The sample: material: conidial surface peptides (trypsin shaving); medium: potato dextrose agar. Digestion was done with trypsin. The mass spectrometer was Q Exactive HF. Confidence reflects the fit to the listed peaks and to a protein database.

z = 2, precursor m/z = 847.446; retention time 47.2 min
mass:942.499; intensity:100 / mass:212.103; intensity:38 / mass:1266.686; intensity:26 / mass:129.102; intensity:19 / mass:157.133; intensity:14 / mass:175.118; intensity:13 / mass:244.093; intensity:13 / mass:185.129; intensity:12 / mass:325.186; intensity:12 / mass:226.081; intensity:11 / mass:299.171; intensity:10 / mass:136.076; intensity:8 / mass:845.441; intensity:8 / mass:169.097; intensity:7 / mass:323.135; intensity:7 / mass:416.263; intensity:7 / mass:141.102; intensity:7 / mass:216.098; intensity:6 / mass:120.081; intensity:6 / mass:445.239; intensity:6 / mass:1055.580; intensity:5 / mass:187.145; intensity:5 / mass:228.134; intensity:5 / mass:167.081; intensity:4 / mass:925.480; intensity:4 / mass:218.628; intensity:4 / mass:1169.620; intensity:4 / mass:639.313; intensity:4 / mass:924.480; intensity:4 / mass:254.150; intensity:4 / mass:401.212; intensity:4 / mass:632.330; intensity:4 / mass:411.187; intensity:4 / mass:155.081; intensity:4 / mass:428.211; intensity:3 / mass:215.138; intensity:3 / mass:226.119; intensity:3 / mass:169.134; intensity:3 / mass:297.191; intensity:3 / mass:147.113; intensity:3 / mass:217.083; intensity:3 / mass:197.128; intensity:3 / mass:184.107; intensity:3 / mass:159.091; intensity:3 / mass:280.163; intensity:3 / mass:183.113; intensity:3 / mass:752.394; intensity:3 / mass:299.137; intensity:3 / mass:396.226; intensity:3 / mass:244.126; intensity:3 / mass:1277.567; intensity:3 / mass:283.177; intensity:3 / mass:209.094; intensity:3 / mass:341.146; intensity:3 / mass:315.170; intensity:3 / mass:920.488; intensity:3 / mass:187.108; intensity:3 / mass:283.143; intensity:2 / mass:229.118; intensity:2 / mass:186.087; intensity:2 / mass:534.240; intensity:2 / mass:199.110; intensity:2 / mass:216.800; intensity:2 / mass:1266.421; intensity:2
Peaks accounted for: y1 175.12 | y4 416.26 | y6 632.33 | y9 845.44 | y10 942.50 | y11 1055.58 | y12 1169.62 | y13 1266.69 | b2 185.13 | b3 299.17 | b4 428.21 | b6 639.31 | b7 752.39 | y10-H2O 924.48 | y10-NH3 925.48 | b4-NH3 411.19 | a2 157.13 | int. PG 155.08 | int. VS-H2O 169.10 | int. PN-CO 184.11 | int. VS 187.11 | int. PN 212.10 | int. NE-CO 216.10 | int. SE 217.08 | int. NE-H2O 226.08 | int. LN 228.13 | int. NE 244.09 | int. NEP-H2O 323.14 | int. PNI 325.19 | int. NEP 341.15
Sequences that fit: {"ALNEPNIPGGVSEAGLR": "confident"}
Mods: none; Calculated mass: 1692.8795 Da; Explained intensity: 72%; Cleavage: one end was not made by the enzyme; Order taken from the database: A1-L2, G9-V11, S12-E13, A14-L16